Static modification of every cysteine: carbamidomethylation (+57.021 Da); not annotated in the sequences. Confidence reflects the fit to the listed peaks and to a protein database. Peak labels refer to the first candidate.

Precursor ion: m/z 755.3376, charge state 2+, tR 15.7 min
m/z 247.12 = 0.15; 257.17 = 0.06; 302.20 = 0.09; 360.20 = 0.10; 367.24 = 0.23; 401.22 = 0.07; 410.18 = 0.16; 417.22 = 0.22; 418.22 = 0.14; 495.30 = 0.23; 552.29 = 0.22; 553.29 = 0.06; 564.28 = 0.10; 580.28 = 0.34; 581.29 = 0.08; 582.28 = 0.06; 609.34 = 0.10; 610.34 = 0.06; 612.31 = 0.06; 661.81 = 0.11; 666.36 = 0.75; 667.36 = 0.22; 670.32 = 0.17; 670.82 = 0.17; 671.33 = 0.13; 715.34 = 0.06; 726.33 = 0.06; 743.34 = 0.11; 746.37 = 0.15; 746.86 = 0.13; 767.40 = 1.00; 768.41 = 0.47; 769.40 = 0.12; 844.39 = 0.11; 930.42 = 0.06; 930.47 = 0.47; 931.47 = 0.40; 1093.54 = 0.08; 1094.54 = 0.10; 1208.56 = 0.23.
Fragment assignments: y3 +YGK (367.24); y4 +Q (495.30); y5 +N (609.34); y6 +G (666.36); y7 +T (767.40); y8 +Y (930.47); y9 +Y (1093.54); y10 +D (1208.56); y11²⁺ +M (670.32); b3 +GLM (302.20); b4 +D (417.22); b5 +Y (580.28); b6 +Y (743.34); b7 +T (844.39); b6-NH3 (726.33); a5 (552.29); a6 (715.34); p-H2O²⁺ (746.37); b5 isotope (581.29); y6 isotope (667.36); y7 isotope (768.41)
Best candidate: GLMDYYTGNQYGK [near certain, 99%]
Modified residues: none
Elemental formula: C67H96N16O22S
Intensity explained: 71%
Bond coverage: 9 of 12
From protein: Mannan endo-1,6-alpha-mannosidase DCW1 (DCW1, P36091)
Position in protein: 42-54
Measured neutral mass: 1508.661 Da
Peptide ends: one end was not made by the enzyme

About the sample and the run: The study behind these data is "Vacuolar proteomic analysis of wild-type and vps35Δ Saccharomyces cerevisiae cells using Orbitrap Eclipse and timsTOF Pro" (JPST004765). organism=Saccharomyces cerevisiae. Sample details: strain: BY4741; material: isolated vacuoles; genotype: vps35 deletion; time: stationary phase. Enzyme used for proteolysis: trypsin. Fragment masses are of low resolution, good to about 0.5 m/z.